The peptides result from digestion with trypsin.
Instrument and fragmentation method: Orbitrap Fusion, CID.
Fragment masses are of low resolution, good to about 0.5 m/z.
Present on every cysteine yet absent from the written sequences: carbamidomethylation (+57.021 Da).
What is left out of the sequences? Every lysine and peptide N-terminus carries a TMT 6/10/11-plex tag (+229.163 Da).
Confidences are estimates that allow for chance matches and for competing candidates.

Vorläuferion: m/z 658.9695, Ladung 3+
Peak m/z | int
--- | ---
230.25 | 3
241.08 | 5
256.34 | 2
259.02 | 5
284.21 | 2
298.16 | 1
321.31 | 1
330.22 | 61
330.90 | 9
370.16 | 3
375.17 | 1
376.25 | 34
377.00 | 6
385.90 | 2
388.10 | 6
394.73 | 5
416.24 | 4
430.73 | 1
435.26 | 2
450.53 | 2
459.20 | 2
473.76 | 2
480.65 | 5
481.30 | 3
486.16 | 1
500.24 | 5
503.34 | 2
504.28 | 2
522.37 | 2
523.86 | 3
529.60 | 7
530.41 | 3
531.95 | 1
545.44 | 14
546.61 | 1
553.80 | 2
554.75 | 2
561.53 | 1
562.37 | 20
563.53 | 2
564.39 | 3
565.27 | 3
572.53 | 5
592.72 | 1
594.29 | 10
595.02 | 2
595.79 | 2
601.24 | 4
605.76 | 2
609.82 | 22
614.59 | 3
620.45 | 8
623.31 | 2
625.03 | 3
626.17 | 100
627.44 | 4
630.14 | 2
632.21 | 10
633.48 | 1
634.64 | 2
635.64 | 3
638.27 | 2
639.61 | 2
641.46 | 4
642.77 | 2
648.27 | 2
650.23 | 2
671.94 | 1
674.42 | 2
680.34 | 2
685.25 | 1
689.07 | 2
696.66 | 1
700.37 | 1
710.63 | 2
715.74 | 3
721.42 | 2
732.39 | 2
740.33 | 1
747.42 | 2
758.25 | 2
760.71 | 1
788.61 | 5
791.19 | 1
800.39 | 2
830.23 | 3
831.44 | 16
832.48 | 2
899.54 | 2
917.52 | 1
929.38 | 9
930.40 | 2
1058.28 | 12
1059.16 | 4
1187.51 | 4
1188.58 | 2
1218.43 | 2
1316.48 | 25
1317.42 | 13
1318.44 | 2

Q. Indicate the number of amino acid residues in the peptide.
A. Number of residues: 12.

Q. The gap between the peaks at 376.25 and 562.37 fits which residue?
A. Measured gap 186.12 versus residue mass 186.08: a match to tryptophan (W).

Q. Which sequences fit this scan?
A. SADCS(ph)VEEEPWK (high, 95%); S(ph)ADCSVEEEPWK (very low, 5%)
The fragments leave the site open.

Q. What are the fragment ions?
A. 330.22 is y_3++ | 370.16 is b_2-H2O | 376.25 is y_1 | 388.10 is b_2 | 394.73 is y_4++ | 416.24 is b_6-H3PO4++ | 459.20 is y_5++ | 480.65 is b_7-H3PO4++ | 523.86 is y_6++ | 545.44 is b_8-H3PO4++ | 562.37 is y_2 | 563.53 is y_2 13C | 564.39 is y_7-H2O++ | 594.29 is b_8++ | 609.82 is b_9-H3PO4++ | 626.17 is parent-H3PO4+++ | 641.46 is y_3-H2O | 830.23 is b_5 | 831.44 is b_6-H3PO4 | 832.48 is b_6-H3PO4 13C | 929.38 is b_6 | 930.40 is b_6 13C | 1058.28 is b_7 | 1059.16 is b_7 13C | 1187.51 is b_8 | 1188.58 is b_8 13C | 1316.48 is b_9 | 1317.42 is b_9 13C

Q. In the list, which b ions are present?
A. b2, b5, b6, b7, b8 and b9.

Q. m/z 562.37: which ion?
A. m/z 562.37 represents y_2, namely the last 2 residues (WK), charge 1+.

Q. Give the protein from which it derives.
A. Excitatory amino acid transporter 2 (Slc1a2, P43006), residues 558 to 569.